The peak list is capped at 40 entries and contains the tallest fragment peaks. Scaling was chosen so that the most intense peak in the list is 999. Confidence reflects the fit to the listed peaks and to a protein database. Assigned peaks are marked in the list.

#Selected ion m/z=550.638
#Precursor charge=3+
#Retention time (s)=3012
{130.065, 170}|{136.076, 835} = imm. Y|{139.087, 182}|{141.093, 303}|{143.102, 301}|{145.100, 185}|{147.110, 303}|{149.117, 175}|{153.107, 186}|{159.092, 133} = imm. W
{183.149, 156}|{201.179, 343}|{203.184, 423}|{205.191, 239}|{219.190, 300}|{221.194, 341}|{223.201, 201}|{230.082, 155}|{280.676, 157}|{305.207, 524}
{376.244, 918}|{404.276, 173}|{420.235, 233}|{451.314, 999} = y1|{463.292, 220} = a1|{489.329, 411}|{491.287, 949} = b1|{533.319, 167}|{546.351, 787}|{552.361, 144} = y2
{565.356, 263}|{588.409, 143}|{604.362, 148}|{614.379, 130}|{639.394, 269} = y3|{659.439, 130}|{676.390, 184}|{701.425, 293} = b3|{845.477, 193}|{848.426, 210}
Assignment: [iTRAQ8plex]-WPLYM[Oxidation]STK[iTRAQ8plex]
Certainty: near certain, 98%
Runners-up: none found
Formula: C63[13C]14H120N16[15N]2O19S
Calculated mass: 1648.9108 Da
Neutral mass: 1648.892 Da
Order not fixed by the main ion series: P2-L3, Y4-M5

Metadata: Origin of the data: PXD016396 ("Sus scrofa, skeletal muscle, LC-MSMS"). The sample under study is from Sus scrofa domesticus. The sample: run type: fraction series; strain: Duroc x Landrace x Large White crossbred; material: longissimus dorsi skeletal muscle; multiplexed diets: control (1.31% lysine), lysine deficiency (0.83% lysine), lysine rescue, pooled reference; fraction: 8. Digestion enzyme: trypsin. Fragmentation was carried out by HCD, with Orbitrap Fusion as the instrument.